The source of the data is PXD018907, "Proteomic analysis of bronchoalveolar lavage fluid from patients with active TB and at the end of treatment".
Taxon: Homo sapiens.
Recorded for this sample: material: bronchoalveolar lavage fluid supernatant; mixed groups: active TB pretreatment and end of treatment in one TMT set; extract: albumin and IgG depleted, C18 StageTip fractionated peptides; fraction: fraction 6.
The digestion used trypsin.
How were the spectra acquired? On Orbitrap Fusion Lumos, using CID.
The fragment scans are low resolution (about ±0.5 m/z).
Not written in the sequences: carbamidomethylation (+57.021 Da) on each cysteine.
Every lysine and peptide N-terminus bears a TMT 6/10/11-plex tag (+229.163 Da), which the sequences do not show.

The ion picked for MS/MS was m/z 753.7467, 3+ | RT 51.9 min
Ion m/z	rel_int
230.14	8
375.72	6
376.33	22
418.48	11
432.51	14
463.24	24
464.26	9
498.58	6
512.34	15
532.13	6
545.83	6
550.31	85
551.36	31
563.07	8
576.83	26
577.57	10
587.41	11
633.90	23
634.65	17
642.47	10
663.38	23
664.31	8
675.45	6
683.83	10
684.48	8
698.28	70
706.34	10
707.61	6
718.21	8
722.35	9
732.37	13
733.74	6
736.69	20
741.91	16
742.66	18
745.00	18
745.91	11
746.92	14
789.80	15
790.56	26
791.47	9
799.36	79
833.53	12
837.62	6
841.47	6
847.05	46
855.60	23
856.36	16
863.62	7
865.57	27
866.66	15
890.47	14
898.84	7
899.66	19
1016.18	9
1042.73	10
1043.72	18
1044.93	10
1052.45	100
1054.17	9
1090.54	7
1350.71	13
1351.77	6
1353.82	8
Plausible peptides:
* KYICENQDSISSK	confident, 99%
Mods: only the fixed ones
Elemental formula: C89[13C]12H166N21[15N]3O31S
Intensity explained: 41%
Taxon: Homo sapiens
Neutral mass: 2258.218 Da
Ion assignments: y1 = 376.33, b3^2 = 432.51, y2 = 463.24, y2 M+1 = 464.26, b4^2 = 512.34, y3 = 550.31, y3 M+1 = 551.36, b5^2 = 576.83, b1 = 587.41, b6^2 = 633.90, y4 = 663.38, y4 M+1 = 664.31, b2-H2O or y5-H2O = 732.37, b9^2 = 799.36, b10^2 = 855.60, b3 = 863.62, y6 = 865.57, y6 M+1 = 866.66, b11^2 = 898.84, y8-NH3 = 1090.54